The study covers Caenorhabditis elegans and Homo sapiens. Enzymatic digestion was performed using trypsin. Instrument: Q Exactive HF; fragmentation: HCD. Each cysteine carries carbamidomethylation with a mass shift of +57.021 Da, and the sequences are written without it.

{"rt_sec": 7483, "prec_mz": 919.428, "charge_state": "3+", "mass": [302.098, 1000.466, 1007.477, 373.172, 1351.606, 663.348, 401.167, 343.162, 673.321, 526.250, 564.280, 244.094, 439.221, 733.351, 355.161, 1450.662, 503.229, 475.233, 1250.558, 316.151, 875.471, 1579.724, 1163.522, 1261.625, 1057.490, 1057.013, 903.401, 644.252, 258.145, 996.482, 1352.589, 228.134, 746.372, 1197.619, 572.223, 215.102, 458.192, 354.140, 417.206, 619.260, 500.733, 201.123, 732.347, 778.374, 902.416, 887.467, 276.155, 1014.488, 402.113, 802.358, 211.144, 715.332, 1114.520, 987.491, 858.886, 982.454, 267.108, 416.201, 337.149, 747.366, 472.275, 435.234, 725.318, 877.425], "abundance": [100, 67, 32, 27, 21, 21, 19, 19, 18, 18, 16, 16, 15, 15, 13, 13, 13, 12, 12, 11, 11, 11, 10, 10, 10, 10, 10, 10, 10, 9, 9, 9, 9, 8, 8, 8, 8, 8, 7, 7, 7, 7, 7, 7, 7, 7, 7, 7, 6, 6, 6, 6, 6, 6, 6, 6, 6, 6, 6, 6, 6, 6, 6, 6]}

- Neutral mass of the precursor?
  The neutral mass is 2755.262 Da, from (m/z − 1.00728) × 3.

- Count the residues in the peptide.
  A total of 24 residues.

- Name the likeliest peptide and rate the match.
  ADDVQDVPLSHEVTSYPTEFSYEK, firm

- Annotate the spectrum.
  276.155 y2, 439.221 y3, 526.250 y4, 673.321 y5, 802.358 y6, 903.401 y7, 1000.466 y8, 500.733 y8^2+, 1163.522 y9, 1250.558 y10, 1351.606 y11, 1450.662 y12, 1579.724 y13, 858.886 y14^2+, 902.416 y15^2+, 1007.477 y17^2+, 1057.013 y18^2+, 1114.520 y19^2+, 302.098 b3, 401.167 b4, 644.252 b6, 258.145 y2-18, 982.454 y8-18, 725.318 b7-18, 373.172 a4, 201.123 internal LS, 211.144 internal PL, 215.102 internal DV, 228.134 internal VQ, 244.094 internal QD, 267.108 internal HE, 343.162 internal DVQ, 354.140 internal SHE, 435.234 internal PLSH, 564.280 internal PLSHE, 663.348 internal PLSHEV

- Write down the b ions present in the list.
  b3, b4 and b6.

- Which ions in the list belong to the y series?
  y2, y3, y4, y5, y6, y7, y8, y9, y10, y11, y12, y13, y14, y15, y17, y18 and y19.

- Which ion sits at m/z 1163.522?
  m/z 1163.522: y9, the last 9 residues (YPTEFSYEK), charge 1+.